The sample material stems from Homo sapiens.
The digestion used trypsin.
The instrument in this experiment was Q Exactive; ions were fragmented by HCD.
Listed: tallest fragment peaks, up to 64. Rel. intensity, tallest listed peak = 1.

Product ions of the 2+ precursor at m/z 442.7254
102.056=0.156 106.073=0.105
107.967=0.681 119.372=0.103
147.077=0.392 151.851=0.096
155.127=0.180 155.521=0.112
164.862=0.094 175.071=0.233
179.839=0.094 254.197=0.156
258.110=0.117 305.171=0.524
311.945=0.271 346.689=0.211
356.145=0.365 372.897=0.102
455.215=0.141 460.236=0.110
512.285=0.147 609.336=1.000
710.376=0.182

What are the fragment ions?
- 155.127: y1
- 254.197: y2
- 512.285: y4
- 609.336: y5
- 305.171: y5++
- 710.376: y6
- 175.071: b2
- 346.689: y6-H2O++
- 258.110: b3-H2O
- 147.077: a2
- 356.145: internal-PEE
- 455.215: internal-PEEV
- 102.056: imm E

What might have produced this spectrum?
{"SSTPEEVK(+8.01)": 0.99}